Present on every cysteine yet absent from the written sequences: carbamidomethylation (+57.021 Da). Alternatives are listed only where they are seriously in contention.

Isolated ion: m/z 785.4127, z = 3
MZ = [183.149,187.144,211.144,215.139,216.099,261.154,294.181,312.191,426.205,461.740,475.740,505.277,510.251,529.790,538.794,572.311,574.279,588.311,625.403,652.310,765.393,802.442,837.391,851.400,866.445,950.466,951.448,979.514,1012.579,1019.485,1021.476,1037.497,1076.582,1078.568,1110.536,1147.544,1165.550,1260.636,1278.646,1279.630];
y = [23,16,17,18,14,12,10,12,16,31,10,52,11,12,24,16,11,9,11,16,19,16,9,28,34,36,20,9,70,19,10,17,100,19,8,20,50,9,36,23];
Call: ITAEAHNNVSQLPLTLM[Oxidation]PFNK (99%)
Theoretical neutral mass: 2353.2100 Da; Precursor error: +2.7 ppm; Intensity explained: 85%; Bond coverage: 12 of 20; From protein: Spore membrane component (BATR1942_09340, A0ABM5LYI6); Species: Bacillus atrophaeus; Precursor neutral mass: 2353.216 Da
Annotated peaks: 1076.582 = y(9), 1012.579 = y(9)-CH4SO, 505.277 = y(4), 1165.550 = b(11), 1278.646 = b(12), 950.466 = b(9), 866.445 = y(7), 851.400 = b(8), 538.794 = y(9)++, 183.149 = internal-LP-CO, 1147.544 = b(11)-H2O, 1019.485 = b(10)-H2O, 765.393 = y(6), 215.139 = b(2), 1037.497 = b(10), 211.144 = internal-LP, 187.144 = a(2), 802.442 = y(7)-CH4SO, 426.205 = b(8)++, 652.310 = y(5), 572.311 = internal-PLTLM[Oxidation], 216.099 = internal-SQ, 312.191 = internal-PLT, 529.790 = y(9)-H2O++, 261.154 = y(2), 574.279 = b(11)-H2O++, 510.251 = b(10)-H2O++, 294.181 = internal-PLT-H2O, 475.740 = b(9)++, 588.311 = y(5)-CH4SO, 979.514 = y(8), 1260.636 = b(12)-H2O

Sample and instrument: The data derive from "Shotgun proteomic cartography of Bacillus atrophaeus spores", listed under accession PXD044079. The sample derives from Bacillus atrophaeus ATCC 9372. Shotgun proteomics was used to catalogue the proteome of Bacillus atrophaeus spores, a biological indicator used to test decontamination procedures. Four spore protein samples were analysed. Proteins were cut into peptides with trypsin. Acquisition instrument: Q Exactive HF.